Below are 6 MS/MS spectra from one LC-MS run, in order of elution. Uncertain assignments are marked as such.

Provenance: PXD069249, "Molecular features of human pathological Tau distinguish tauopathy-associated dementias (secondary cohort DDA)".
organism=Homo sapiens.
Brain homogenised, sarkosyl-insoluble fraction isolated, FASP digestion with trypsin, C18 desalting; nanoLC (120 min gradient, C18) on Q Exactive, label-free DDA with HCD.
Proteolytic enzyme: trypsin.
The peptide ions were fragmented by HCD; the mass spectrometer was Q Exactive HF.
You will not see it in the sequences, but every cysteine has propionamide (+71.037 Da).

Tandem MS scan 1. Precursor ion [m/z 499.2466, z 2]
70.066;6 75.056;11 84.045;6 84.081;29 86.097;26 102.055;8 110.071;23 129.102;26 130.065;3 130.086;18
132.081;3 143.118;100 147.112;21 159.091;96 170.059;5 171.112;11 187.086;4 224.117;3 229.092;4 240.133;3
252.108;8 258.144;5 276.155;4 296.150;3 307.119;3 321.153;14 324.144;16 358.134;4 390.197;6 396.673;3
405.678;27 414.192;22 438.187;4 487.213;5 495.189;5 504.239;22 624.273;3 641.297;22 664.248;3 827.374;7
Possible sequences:
- GIWHNNEK [0.99]
Formula: C44H64N14O13
Calculated mass: 996.4777 Da
Mass error: +0.9 ppm
Cleavages seen: 6 of 7
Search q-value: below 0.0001
Order not fixed by the main ion series: G1-I2
Peak identities: 147.112: y1 | 276.155: y2 | 390.197: y3 | 504.239: y4 | 641.297: y5 | 321.153: y5²⁺ | 827.374: y6 | 414.192: y6²⁺ | 171.112: b2 | 129.102: y1-H2O | 130.086: y1-NH3 | 258.144: y2-H2O | 487.213: y4-NH3 | 624.273: y5-NH3 | 405.678: y6-NH3²⁺ | 143.118: a2 | 229.092: int NN | 252.108: int HN | 296.150: int WH-CO | 324.144: int WH | 358.134: int NNE | 438.187: int WHN | 495.189: int HNNE | 84.045: imm(E-H2O) | 84.081: imm(K-NH3) | 86.097: imm(L/I) | 102.055: imm(E) | 110.071: imm(H) | 159.091: imm(W)

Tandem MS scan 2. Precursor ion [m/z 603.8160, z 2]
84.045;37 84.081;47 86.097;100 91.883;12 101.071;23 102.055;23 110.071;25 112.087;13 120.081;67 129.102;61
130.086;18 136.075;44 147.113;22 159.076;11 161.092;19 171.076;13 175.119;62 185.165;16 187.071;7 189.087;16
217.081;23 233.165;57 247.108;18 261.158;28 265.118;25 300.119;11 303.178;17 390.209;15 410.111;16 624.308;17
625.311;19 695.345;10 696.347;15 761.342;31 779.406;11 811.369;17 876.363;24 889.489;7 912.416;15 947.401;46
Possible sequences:
- TSEAQELTTVK [0.90]
Formula: C50H87N13O21
Calculated mass: 1205.6139 Da
Mass error: +2.9 ppm
Cleavages seen: 3 of 10
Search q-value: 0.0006
Order not fixed by the main ion series: T1-S2, A4-V10
Peak identities: 147.113: y1 | 889.489: y8 | 189.087: b2 | 129.102: y1-H2O | 130.086: y1-NH3 | 171.076: b2-H2O | 300.119: b3-H2O | 161.092: a2 | 84.045: imm(E-H2O) | 84.081: imm(K-NH3) | 86.097: imm(L/I) | 101.071: imm(Q) | 102.055: imm(E)

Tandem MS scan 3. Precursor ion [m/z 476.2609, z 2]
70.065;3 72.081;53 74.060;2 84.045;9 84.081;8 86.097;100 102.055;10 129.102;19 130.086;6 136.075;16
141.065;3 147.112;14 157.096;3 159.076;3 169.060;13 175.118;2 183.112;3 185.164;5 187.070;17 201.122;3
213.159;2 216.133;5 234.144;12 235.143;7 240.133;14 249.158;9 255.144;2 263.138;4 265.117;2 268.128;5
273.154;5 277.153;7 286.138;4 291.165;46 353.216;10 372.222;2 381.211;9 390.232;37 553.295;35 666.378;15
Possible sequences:
- EGVLYVGSK [0.99]
Formula: C43H70N10O14
Calculated mass: 950.5073 Da
Mass error: -0.1 ppm
Cleavages seen: 7 of 8
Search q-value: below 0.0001
Order not fixed by the main ion series: E1-G2
Peak identities: 147.112: y1 | 234.144: y2 | 291.165: y3 | 390.232: y4 | 553.295: y5 | 277.153: y5²⁺ | 666.378: y6 | 187.070: b2 | 286.138: b3 | 129.102: y1-H2O | 130.086: y1-NH3 | 216.133: y2-H2O | 273.154: y3-H2O | 372.222: y4-H2O | 169.060: b2-H2O | 268.128: b3-H2O | 381.211: b4-H2O | 102.055: a1 | 159.076: a2 | 157.096: int GV | 185.164: int VL-CO | 213.159: int VL | 235.143: int YV-CO | 263.138: int YV | 72.081: imm(V) | 84.045: imm(E-H2O) | 84.081: imm(K-NH3) | 86.097: imm(L/I) | 136.075: imm(Y)

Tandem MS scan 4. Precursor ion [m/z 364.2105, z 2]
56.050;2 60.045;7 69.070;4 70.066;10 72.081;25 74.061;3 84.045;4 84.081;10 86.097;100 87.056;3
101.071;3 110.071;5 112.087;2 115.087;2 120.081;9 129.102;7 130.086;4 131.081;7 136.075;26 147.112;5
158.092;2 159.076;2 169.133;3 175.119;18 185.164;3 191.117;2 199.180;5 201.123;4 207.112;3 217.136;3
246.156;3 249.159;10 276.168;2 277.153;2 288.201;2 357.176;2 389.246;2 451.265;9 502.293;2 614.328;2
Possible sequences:
- SASLPPR [0.55]
Peak identities: 175.119: y1 | 159.076: b2 | 158.092: y1-NH3 | 276.168: y5-H2O²⁺ | 60.045: a1 | 131.081: a2 | 201.123: int SL | 70.066: imm(P) | 86.097: imm(L/I) | 112.087: imm(R-NH3)

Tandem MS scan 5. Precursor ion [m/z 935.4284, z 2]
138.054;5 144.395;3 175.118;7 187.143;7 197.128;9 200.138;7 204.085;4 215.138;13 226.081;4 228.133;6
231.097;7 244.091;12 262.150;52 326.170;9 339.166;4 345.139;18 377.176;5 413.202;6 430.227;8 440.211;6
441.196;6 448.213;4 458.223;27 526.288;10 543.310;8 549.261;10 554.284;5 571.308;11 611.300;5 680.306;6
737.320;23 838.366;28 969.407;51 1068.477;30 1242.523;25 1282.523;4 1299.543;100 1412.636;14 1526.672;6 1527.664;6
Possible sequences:
- ITENIGCVMTGMTADSR [0.99]
Formula: C74H128N22O28S3
Calculated mass: 1868.8431 Da
Mass error: -0.4 ppm
Cleavages seen: 15 of 16
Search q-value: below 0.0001
Order not fixed by the main ion series: I1-T2
Peak identities: 175.118: y1 | 262.150: y2 | 377.176: y3 | 448.213: y4 | 549.261: y5 | 680.306: y6 | 737.320: y7 | 838.366: y8 | 969.407: y9 | 1068.477: y10 | 1242.523: y11 | 1299.543: y12 | 1412.636: y13 | 1526.672: y14 | 215.138: b2 | 458.223: b4 | 571.308: b5 | 1282.523: y12-NH3 | 197.128: b2-H2O | 326.170: b3-H2O | 440.211: b4-H2O | 441.196: b4-NH3 | 554.284: b5-NH3 | 611.300: b6-NH3 | 187.143: a2 | 430.227: a4 | 543.310: a5 | 200.138: int NI-CO | 226.081: int EN-H2O | 228.133: int NI | 231.097: int TE | 244.091: int EN | 345.139: int TEN | 1527.664: y14 isotope

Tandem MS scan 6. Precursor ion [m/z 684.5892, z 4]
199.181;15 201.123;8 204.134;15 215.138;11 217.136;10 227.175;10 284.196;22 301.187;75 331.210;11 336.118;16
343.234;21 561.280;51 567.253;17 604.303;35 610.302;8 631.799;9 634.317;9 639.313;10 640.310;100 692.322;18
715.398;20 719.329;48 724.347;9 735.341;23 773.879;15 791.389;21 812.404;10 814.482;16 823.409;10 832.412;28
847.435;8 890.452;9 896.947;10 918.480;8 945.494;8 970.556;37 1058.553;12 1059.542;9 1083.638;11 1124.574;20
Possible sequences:
- TITSQWKEEDATLSSPAVVMPTMGR [0.90]
Formula: C117H191N31O40S2
Calculated mass: 2734.3306 Da
Mass error: -1.1 ppm
Cleavages seen: 6 of 24
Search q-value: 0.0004
Order not fixed by the main ion series: T1-I2, T3-S15, P16-A17, P21-R25
Peak identities: 561.280: y5 | 692.322: y6 | 791.389: y7 | 890.452: y8 | 1058.553: y10 | 215.138: b2